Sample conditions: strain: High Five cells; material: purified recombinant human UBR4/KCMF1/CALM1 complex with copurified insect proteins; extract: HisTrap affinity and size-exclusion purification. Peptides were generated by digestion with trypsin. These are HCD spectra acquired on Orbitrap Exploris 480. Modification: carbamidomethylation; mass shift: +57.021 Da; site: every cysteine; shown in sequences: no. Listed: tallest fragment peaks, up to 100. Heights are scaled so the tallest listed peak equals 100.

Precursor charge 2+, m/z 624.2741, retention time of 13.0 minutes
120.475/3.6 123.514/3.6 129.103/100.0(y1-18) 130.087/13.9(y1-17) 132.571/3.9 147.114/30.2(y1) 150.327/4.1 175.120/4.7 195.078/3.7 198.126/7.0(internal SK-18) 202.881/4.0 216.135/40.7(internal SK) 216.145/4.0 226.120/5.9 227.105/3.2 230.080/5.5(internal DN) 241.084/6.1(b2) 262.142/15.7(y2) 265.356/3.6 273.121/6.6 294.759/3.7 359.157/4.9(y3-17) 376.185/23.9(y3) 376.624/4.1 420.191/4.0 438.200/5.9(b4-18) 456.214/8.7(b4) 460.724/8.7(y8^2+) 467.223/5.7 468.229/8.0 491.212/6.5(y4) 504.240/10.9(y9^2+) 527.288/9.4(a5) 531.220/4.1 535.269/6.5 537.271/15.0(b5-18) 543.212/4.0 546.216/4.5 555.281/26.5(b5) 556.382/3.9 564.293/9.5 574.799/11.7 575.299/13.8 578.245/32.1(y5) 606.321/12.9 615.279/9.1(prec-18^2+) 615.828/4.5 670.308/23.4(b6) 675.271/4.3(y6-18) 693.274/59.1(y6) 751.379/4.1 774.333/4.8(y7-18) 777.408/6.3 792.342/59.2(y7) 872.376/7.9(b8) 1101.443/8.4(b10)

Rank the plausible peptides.
[Gln->pyro-Glu]-QESKVDSDNDK (99%)